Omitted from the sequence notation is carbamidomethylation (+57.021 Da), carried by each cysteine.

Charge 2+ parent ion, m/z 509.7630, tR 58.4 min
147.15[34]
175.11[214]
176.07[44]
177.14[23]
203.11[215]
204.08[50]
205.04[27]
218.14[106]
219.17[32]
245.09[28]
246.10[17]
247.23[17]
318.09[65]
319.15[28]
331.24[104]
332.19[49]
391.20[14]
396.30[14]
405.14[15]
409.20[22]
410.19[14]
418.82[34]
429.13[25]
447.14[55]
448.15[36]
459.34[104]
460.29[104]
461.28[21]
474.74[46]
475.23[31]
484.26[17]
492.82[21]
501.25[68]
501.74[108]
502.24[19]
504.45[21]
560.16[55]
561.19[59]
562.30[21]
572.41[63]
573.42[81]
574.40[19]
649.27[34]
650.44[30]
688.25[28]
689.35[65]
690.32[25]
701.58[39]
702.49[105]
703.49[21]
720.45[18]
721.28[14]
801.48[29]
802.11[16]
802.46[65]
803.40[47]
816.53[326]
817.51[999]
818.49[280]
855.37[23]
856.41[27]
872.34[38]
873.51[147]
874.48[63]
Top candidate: AMDELQLAK, probability 0.99
Modifications: none; Calculated mass: 1017.5165 Da; Backbone bonds with an ion: 7 of 8; Source protein: Acetyl-CoA carboxylase (AB1Y20_014521, A0AB34IBJ9); Measured neutral mass: 1017.511 Da
Peak identities:
147.15,y1
175.11,a2
203.11,b2
218.14,y2
318.09,b3
331.24,y3
429.13,b4-H2O
447.14,b4
459.34,y4
501.74,prec-NH3++
560.16,b5
572.41,y5
688.25,b6
801.48,b7
816.53,y7
855.37,b8-NH3
872.34,b8

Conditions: The sample was obtained from Prymnesium parvum. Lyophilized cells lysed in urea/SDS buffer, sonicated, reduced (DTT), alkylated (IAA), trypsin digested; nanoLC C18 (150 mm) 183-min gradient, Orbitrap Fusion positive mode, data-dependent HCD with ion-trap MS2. Sample conditions: strain: 12B1; material: lyophilized cell pellet; extract: tryptic peptides (urea/SDS lysate). The protein sample was treated with trypsin for digestion. Fragmentation: CID; instrument: Orbitrap Fusion. Fragment tolerance: 0.5 m/z.